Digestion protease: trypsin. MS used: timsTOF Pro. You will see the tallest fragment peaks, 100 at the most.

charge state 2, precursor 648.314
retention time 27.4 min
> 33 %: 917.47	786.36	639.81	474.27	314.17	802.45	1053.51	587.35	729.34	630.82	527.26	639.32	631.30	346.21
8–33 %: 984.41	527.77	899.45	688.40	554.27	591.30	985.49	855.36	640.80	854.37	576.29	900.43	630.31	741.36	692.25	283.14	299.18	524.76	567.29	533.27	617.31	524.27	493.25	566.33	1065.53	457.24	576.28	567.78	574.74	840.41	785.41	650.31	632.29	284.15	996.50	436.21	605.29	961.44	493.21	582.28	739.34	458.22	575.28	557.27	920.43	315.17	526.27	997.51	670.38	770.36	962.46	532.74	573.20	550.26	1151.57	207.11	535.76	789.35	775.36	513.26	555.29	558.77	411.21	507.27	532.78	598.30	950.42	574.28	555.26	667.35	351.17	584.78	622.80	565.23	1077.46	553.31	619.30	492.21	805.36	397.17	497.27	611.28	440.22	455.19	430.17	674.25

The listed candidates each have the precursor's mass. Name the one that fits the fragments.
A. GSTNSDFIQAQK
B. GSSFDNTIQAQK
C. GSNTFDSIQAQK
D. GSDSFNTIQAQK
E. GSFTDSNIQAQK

The answer is B.

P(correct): 0.99
Assignments: 346.21 y3 | 457.24 y4-NH3 | 474.27 y4 | 524.27 y9-NH3^2+ | 532.78 y9^2+ | 567.29 y10-H2O^2+ | 567.78 y10-NH3^2+ | 576.29 y10^2+ | 587.35 y5 | 611.28 y11-NH3^2+ | 639.32 precursor-H2O^2+ | 639.81 precursor-NH3^2+ | 670.38 y6-H2O | 688.40 y6 | 692.25 b7-NH3 | 785.41 y7-NH3 | 802.45 y7 | 899.45 y8-H2O | 900.43 y8-NH3 | 917.47 y8 | 950.42 b9 | 1151.57 y10